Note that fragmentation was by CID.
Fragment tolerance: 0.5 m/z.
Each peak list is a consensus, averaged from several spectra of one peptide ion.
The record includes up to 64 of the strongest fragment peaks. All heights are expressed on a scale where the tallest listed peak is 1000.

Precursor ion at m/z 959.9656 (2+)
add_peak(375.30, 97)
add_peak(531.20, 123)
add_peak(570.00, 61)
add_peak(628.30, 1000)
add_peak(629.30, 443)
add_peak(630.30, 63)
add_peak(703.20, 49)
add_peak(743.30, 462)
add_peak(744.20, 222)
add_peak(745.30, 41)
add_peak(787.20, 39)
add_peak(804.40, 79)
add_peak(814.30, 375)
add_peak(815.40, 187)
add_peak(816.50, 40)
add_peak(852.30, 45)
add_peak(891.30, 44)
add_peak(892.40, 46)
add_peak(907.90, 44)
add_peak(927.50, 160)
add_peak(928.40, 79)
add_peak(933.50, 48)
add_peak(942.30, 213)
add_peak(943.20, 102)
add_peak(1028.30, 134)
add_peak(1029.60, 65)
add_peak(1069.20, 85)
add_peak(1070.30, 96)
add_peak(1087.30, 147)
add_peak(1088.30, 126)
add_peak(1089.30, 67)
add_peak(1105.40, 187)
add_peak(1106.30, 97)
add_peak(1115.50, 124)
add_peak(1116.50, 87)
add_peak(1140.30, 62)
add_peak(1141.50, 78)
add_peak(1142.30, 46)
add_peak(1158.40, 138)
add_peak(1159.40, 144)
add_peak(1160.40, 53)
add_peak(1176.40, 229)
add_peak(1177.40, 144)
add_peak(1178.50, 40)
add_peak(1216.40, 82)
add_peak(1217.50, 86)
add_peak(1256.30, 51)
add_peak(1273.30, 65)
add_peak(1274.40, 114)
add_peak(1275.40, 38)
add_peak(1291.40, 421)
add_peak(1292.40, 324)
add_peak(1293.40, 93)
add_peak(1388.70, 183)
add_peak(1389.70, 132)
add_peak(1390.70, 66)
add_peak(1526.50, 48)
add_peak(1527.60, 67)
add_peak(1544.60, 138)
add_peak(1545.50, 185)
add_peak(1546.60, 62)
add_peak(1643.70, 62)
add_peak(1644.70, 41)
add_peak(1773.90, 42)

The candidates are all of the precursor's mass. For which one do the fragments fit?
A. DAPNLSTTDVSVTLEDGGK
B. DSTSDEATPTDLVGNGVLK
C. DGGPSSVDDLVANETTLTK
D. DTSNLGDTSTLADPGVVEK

Choose D, DTSNLGDTSTLADPGVVEK. Tally of matched b and y ions: 0 for A, 1 for B, 2 for C and 19 for D.

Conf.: 99%
Peak identities: 375.30 [y3 +VEK]; 628.30 [y6 +PGV]; 743.30 [y7 +D]; 814.30 [y8 +A]; 927.50 [y9 +L]; 1115.50 [y11 +ST]; 1388.70 [y14 +GDT]; 852.30 [y17 2+ +SNL]; 703.20 [b7]; 804.40 [b8 +T]; 891.30 [b9 +S]; 1105.40 [b11 +TL]; 1176.40 [b12 +A]; 1291.40 [b13 +D]; 1544.60 [b16 +PGV]; 1643.70 [b17 +V]; 787.20 [b8-NH3]; 1087.30 [b11-H2O]; 1158.40 [b12-H2O]; 1159.40 [b12-NH3]; 1274.40 [b13-NH3]; 1526.50 [b16-H2O]; 1527.60 [b16-NH3]; 531.20 [y5 or b5]; 629.30 [y6 isotope]; 744.20 [y7 isotope]; 815.40 [y8 isotope]; 928.40 [y9 isotope]; 1088.30 [b11-H2O isotope]; 1106.30 [b11 isotope]; 1116.50 [y11 isotope]; 1160.40 [b12-NH3 isotope]; 1177.40 [b12 isotope]; 1275.40 [b13-NH3 isotope]; 1292.40 [b13 isotope]; 1389.70 [y14 isotope]; 1644.70 [b17 isotope]